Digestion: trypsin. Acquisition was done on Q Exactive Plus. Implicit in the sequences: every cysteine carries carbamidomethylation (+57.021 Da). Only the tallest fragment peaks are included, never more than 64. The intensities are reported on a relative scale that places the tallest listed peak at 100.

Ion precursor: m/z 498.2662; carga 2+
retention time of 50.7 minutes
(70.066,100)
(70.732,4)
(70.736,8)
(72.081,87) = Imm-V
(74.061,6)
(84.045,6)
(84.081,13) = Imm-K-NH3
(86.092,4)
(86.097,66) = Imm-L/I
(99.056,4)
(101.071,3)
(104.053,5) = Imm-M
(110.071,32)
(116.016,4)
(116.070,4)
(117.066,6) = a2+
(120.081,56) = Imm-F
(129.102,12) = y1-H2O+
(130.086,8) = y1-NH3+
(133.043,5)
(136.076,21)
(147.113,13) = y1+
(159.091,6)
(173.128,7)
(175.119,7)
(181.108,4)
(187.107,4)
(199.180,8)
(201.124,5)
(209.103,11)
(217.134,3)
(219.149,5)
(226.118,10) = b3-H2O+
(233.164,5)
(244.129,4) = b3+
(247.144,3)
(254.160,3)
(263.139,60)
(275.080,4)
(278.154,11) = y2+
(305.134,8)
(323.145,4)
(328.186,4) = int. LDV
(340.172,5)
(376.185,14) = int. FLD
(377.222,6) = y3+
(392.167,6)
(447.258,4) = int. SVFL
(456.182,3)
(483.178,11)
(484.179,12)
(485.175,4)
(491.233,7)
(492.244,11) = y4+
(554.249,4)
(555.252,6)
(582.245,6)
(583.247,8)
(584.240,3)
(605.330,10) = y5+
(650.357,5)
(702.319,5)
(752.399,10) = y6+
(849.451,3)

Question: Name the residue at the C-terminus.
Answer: K, lysine.

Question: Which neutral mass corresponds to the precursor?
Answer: 994.518 Da; that is (m/z − 1.00728) times 2.

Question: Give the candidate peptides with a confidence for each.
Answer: GSVFLDVMK (prob. 99%)

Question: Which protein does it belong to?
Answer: ATP synthase peripheral stalk subunit b, mitochondrial (JEQ12_006696, A0A836CV66), residues 381 to 389 (shared; other genes: 1).